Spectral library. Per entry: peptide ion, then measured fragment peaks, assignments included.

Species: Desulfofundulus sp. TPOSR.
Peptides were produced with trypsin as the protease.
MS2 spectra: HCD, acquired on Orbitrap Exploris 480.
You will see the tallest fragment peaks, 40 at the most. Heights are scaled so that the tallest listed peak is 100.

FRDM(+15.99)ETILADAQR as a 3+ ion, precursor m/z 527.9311
[120.081,74] "Imm-F";[129.066,47];[129.103,51];[155.082,27];[157.134,30];[175.120,61] "y(1)";[201.107,35];[219.150,25];
[228.136,25];[229.102,36];[374.215,26] "y(3)";[379.244,26];[379.745,35];[405.239,28];[413.747,46];[427.756,24];
[456.290,39];[456.792,45];[470.286,31];[470.787,31];[489.240,45] "y(4)";[492.284,29];[510.275,25];[518.798,24];
[519.299,35];[560.282,84] "y(5)";[673.366,69] "y(6)";[684.349,27];[755.443,33];[757.477,60];[781.394,28];[796.335,39] "b(6)";
[826.490,100];[854.496,41];[855.495,41];[873.920,33];[874.421,51];[909.416,32] "b(7)";[925.524,24];[940.549,34]
Confidence: 99%

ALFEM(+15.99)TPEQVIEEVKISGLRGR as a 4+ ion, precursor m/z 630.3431
[120.081,82] "Imm-F";[129.103,18];[157.134,59] "a(2)";[185.129,30] "b(2)";[249.092,11] "int M(+15.99)T";[249.125,19] "int FE-28";[267.151,16];[277.086,9] "int EM(+15.99)";
[277.120,20] "int FE";[295.146,18];[332.198,12] "b(3)";[355.162,9] "int PEQ";[443.787,9] "y(8)^2";[452.938,9] "y(12)^3";[453.271,12] "y(12)^3 isotope";[493.318,15] "y(9)^2";
[557.842,26] "y(10)^2";[584.567,10];[598.672,13];[604.012,79] "y(16)^3";[622.362,74] "y(11)^2";[637.697,34] "y(17)^3";[678.904,91] "y(12)^2";[680.705,19];
[692.388,11];[718.051,13];[724.051,12];[728.438,50] "y(13)^2";[740.419,36];[740.920,71];[783.953,11] "y(14)-17^2";[792.470,35] "y(14)^2";
[797.451,18];[797.966,12];[856.993,15] "y(15)^2";[857.489,23] "y(15)^2 isotope";[897.001,9] "y(16)-17^2";[905.519,100] "y(16)^2";[956.040,23] "y(17)^2";[956.543,31] "y(17)^2 isotope"
Confidence: 99%

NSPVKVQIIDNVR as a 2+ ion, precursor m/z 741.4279
[110.072,7];[129.103,51];[169.134,20] "int PV-28";[174.088,14] "a(2)";[175.120,18] "y(1)";[197.129,17] "int PV";[202.083,13] "b(2)";[281.124,13] "b(3)-18";
[299.137,19] "b(3)";[325.224,30] "int PVK";[381.182,6] "b(4)-17";[388.232,32] "y(3)";[398.203,14] "b(4)";[424.294,14] "int PVKV";[440.261,15];[503.257,13] "y(4)";
[542.828,33] "y(9)^2";[543.331,34] "y(9)^2 isotope";[592.365,7] "y(10)^2";[607.362,9] "b(6)-18";[616.345,25] "y(5)";[625.370,21] "b(6)";[640.890,87] "y(11)^2";[641.392,93] "y(11)^2 isotope";
[684.407,18] "y(12)^2";[684.908,25] "y(12)^2 isotope";[723.902,7];[724.418,11];[729.428,34] "y(6)";[732.425,20] "p-18^2";[732.921,57] "p-17^2";[753.433,7] "b(7)";
[839.480,7] "y(7)-18";[840.464,15] "y(7)-17";[857.487,75] "y(7)";[956.558,100] "y(8)";[1084.651,45] "y(9)";[1183.740,14];[1184.720,7];[1280.775,24] "y(11)"
Confidence: 99%